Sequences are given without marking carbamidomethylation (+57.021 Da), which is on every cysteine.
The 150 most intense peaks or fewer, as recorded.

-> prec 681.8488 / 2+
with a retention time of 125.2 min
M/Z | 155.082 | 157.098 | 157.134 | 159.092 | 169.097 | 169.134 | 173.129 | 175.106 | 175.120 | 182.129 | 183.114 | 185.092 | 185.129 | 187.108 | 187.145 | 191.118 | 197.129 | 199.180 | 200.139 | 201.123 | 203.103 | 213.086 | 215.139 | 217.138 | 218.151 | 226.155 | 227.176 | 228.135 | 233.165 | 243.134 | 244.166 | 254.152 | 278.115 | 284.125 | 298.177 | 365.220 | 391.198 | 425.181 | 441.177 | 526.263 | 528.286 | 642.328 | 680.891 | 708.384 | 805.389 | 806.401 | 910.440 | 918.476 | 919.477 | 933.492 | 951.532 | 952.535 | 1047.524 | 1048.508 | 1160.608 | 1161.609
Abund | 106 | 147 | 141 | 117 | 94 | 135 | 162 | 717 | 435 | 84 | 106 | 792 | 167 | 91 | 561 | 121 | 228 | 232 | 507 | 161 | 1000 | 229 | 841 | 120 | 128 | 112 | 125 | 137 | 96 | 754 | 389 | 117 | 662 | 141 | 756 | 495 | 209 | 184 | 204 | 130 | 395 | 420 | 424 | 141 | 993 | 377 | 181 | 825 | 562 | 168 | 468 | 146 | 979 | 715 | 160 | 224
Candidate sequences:
  TTIEIYNYFAK [99%]
Elemental formula: C65H95N13O19
Explained intensity: 67%
Backbone bonds with an ion: 8 of 10
Marked peaks:
| m/z | ion |
|---|---|
| 218.15 | y2 |
| 365.22 | y3 |
| 528.29 | y4 |
| 642.33 | y5 |
| 805.39 | y6 |
| 918.48 | y7 |
| 1047.52 | y8 |
| 1160.61 | y9 |
| 203.10 | b2 |
| 200.14 | y2-18 |
| 201.12 | y2-17 |
| 185.09 | b2-18 |
| 298.18 | b3-18 |
| 175.11 | a2 |
| 187.15 | TI-28 internal |
| 197.13 | TI-18 internal |
| 215.14 | TI internal |
| 243.13 | IE internal |
| 278.12 | YN internal |
| 391.20 | IYN internal |
| 425.18 | NYF internal |
| 441.18 | YNY internal |
| 919.48 | y7+i |
| 1161.61 | y9+i |

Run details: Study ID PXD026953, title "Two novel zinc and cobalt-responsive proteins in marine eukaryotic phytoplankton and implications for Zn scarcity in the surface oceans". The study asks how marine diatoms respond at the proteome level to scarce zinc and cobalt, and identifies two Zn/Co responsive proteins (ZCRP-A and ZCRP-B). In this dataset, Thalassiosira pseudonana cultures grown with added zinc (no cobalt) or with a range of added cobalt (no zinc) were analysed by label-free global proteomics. Sample details: organism: Thalassiosira pseudonana; strain: CCMP1335; material: whole cells; treatment: cobalt added (no zinc); time: log phase; medium: EDTA-buffered trace metal seawater medium. Proteolysis was carried out with trypsin. Analysis was carried out on Q Exactive.